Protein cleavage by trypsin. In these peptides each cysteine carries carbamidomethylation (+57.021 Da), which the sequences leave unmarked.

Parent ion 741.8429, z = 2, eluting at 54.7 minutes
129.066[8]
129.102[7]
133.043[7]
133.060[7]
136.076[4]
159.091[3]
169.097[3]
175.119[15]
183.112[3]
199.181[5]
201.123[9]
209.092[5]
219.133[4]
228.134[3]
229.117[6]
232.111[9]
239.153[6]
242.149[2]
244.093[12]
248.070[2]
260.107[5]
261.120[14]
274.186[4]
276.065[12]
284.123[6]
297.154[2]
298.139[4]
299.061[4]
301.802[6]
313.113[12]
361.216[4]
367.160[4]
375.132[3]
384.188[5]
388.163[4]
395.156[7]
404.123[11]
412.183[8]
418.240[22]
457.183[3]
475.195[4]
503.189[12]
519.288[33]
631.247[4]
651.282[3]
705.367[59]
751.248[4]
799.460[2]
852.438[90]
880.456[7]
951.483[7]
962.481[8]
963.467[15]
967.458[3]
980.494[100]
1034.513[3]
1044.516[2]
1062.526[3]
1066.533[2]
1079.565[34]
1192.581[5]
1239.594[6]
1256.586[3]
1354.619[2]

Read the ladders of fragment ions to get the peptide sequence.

The 2+ precursor at m/z 741.8429 corresponds to a neutral mass of 1481.671 Da.

y ladder, starting at 19.018 for water plus a proton, read from the C-terminus:
y1 175.119: +156.101 = R
y2 274.186: +99.067 = V
y3 361.216: +87.030 = S
y4 418.240: +57.024 = G
y5 519.288: +101.048 = T
y6 705.367: +186.079 = W
y7 852.438: +147.071 = F
y8 980.494: +128.056 = Q
y9 1079.565: +99.071 = V
y10 1239.594: +160.029 = C(+57.02)
y11 1354.619: +115.025 = D
MH+ - last y ion: 128.06 = possibly Q, or A + G

The b series goes from the N-terminus, and its starting value is a proton (1.007):
b(n) 129.066: +128.059 = possibly Q, or A + G
b(n) 244.093: +115.027 = D
b(n) 404.123: +160.030 = C(+57.02)
b(n) 503.189: +99.066 = V
b(n) 631.247: +128.058 = Q

From these steps alone: [128.059]DCVQFWTGSVR.

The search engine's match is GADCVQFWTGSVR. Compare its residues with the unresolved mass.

Gap 128.059 -> GA (128.059)
The whole peptide comes to 1481.672 Da, against 1481.671 measured.

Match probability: 99%
Labelled peaks: 129.066 -> b2+; 133.043 -> immonium C(cam); 159.091 -> immonium W; 175.119 -> y1+; 228.134 -> internal-VQ; 232.111 -> internal-CV-CO; 244.093 -> b3+; 248.070 -> internal-DC-CO; 260.107 -> internal-CV; 274.186 -> y2+; 276.065 -> internal-DC; 361.216 -> y3+; 375.132 -> internal-DCV; 388.163 -> internal-CVQ; 404.123 -> b4+; 418.240 -> y4+; 475.195 -> a5+; 503.189 -> b5+; 519.288 -> y5+; 631.247 -> b6+; 705.367 -> y6+; 852.438 -> y7+; 962.481 -> y8-H2O+; 963.467 -> y8-NH3+; 980.494 -> y8+; 1062.526 -> y9-NH3+; 1079.565 -> y9+; 1239.594 -> y10+; 1354.619 -> y11+